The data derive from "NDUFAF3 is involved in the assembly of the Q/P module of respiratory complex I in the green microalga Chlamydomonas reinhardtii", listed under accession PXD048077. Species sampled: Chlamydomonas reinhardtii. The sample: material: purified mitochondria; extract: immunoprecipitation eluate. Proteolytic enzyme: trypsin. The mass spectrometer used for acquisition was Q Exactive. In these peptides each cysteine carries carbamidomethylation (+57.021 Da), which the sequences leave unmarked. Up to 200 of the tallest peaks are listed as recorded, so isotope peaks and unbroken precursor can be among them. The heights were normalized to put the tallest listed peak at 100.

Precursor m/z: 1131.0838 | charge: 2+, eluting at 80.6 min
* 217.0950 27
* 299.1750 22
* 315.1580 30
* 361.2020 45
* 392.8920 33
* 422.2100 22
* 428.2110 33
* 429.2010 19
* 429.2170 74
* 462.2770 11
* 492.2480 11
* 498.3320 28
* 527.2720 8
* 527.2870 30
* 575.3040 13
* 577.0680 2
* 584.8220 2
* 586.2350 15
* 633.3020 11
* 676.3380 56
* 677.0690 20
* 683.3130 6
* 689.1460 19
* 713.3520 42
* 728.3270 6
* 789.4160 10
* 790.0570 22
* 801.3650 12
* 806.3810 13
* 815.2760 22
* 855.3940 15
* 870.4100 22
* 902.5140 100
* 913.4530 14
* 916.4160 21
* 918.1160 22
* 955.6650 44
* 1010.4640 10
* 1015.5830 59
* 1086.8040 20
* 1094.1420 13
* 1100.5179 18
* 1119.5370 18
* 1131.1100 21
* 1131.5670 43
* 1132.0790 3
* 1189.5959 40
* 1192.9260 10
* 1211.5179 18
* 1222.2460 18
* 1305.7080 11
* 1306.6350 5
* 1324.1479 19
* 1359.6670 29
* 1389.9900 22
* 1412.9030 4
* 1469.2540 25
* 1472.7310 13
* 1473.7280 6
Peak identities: y2+ +WR (361.2020); y4+ +DV (575.3040); y5+ +T (676.3380); y6+ +L (789.4160); y7+ +L (902.5140); y8+ +L (1015.5830); b3+ +NLA (299.1750); b4+ +E (428.2110); b5+ +V (527.2870); b8+ +LDD (870.4100); b13+ (1359.6670); b14+ +L (1472.7310); b10-H2O+ (1010.4640); b14+ M+1 (1473.7280)
Matches:
1) NLAEVLDDSASMLLLTDVWR (prob. 0.99)
Calculated mass: 2260.1409 Da | Mass error: +5.4 ppm | Explained intensity: 34% | Cleavages seen: 10 of 19 | Source protein: NADH:ubiquinone oxidoreductase subunit 8 (CHLRE_12g496750v5, Q6V9B1) | Protein positions: 68-87 | Taxon: Chlamydomonas reinhardtii | Precursor neutral mass: 2260.153 Da | Residues whose order the peaks leave open: N1-A3, L6-D8, S9-M12, D17-V18, W19-R20